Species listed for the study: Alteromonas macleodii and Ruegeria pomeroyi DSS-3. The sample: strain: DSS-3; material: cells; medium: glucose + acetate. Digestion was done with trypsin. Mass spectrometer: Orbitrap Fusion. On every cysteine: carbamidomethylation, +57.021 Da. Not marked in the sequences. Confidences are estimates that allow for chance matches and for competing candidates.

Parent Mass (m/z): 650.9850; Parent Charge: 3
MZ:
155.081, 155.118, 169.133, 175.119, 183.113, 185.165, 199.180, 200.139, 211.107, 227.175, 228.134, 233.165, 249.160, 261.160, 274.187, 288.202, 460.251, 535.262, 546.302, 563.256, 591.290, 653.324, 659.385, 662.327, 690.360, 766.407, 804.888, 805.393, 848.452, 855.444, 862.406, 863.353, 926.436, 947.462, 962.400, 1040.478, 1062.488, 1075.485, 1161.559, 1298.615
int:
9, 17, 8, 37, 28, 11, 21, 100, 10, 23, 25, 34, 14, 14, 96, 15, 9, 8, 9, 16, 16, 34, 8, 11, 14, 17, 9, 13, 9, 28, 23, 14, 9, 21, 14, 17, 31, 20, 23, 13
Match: NLDGGPVHVDGAEVMADVR
Probability: 99%
Monoisotopic mass: 1949.9265 Da; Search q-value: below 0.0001; Source protein: Glucose-6-phosphate isomerase (pgi, Q5LRS9); Species: Ruegeria pomeroyi; Observed mass: 1949.933 Da; Order not fixed by the main ion series: N1-L2, G4-V7, G11-E13, A16-D17
Peak annotations:
a2: 200.139
y2: 274.187
y1: 175.119
b7: 653.324
y10: 1062.488
b2: 228.134
y11: 1161.559
y17^2: 862.406
y9: 947.462
y5: 591.290
y6: 690.360
y12: 1298.615
y16^2 13C: 805.393
b2-NH3: 211.107
y4: 460.251
y16^2: 804.888
int GP: 155.081